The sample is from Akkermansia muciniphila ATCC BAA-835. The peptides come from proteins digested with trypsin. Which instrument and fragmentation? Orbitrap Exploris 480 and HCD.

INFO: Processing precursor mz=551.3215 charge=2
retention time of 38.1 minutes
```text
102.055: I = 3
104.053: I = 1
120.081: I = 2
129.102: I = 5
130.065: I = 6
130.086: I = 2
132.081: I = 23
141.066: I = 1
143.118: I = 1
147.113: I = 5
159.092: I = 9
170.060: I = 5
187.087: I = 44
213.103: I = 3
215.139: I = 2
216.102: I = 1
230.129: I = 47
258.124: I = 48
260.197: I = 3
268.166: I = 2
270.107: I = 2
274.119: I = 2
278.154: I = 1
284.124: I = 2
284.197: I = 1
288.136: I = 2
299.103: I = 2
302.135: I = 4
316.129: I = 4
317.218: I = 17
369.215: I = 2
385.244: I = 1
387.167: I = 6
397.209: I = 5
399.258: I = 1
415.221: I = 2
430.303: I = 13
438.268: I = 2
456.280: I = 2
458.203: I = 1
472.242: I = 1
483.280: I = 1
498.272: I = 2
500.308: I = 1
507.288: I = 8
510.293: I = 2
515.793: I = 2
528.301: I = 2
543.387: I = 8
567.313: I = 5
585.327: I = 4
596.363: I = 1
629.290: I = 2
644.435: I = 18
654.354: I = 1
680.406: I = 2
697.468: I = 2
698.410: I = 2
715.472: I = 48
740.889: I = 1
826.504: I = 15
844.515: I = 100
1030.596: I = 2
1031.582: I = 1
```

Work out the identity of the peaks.
147.113: y(1) +K
260.197: y(2) +L
317.218: y(3) +G
430.303: y(4) +L
543.387: y(5) +L
644.435: y(6) +T
715.472: y(7) +A
844.515: y(8) +E
1030.596: y(9) +W
258.124: b(2) +AW
387.167: b(3) +E
458.203: b(4) +A
129.102: y(1)-H2O
130.086: y(1)-NH3
697.468: y(7)-H2O
826.504: y(8)-H2O
507.288: y(9)-NH3++
230.129: a(2)
215.139: TL internal
284.124: EAT-H2O internal
284.197: LLG internal
288.136: WE-CO internal
302.135: EAT internal
316.129: WE internal
385.244: TLLG internal
399.258: ATLL internal
415.221: EATL internal
102.055: imm E
159.092: imm W

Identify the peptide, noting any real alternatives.
AWEATLLGLK, probability 99%

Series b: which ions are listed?
b2, b3 and b4.